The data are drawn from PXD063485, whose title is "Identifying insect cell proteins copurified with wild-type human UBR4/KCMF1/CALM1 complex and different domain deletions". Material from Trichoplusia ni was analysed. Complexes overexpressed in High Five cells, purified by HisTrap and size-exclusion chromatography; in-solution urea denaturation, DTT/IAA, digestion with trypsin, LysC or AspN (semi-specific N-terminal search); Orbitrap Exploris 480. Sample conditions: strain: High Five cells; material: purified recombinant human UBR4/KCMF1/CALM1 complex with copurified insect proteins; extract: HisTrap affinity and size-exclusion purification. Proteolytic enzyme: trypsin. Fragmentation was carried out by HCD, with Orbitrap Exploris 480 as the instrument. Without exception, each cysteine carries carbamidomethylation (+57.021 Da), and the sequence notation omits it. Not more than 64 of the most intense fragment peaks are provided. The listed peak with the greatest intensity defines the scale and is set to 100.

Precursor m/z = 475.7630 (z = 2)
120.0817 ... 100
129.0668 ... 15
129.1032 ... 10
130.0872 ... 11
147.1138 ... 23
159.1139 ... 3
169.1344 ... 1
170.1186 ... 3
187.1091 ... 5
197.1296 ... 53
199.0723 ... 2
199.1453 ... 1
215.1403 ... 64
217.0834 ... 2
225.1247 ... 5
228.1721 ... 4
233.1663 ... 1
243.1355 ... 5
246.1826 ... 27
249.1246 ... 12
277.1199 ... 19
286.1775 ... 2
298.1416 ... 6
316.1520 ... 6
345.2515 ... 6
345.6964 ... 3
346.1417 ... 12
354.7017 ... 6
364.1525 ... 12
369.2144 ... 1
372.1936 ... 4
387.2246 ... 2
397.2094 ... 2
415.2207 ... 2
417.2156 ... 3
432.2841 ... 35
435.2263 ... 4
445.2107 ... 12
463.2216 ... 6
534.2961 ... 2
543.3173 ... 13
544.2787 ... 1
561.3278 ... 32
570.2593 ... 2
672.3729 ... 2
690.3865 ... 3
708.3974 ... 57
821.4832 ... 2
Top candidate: EIFESVVK
Posterior probability: 99%
PTMs: none
Chemical formula: C44H71N9O14
Theoretical neutral mass: 949.5120 Da
Intensity explained: 83%
Bonds covered: 7 of 7
Source protein: Kinesin-like protein KIF20B isoform X1 (LOC113499871, A0A7E5W7P1)
Residues: 119-126
Species: Trichoplusia ni
Order not shown by the fragments: none
What each peak is:
Imm-F	120.0817
y1-H2O	129.1032
y1-NH3	130.0872
y1	147.1138
internal SV-CO	159.1139
internal SV	187.1091
internal ES-H2O	199.0723
internal VV	199.1453
a2	215.1403
internal ES	217.0834
b2-H2O	225.1247
y2-H2O	228.1721
b2	243.1355
y2	246.1826
internal FE-CO	249.1246
internal FE	277.1199
internal SVV	286.1775
internal ESV-H2O	298.1416
internal ESV	316.1520
y3	345.2515
y6-H2O++	345.6964
internal FES-H2O	346.1417
y6++	354.7017
internal FES	364.1525
b3-H2O	372.1936
internal ESVV	415.2207
y4	432.2841
internal FESV	463.2216
y5-H2O	543.3173
y5	561.3278
y6-H2O	690.3865
y6	708.3974
y7	821.4832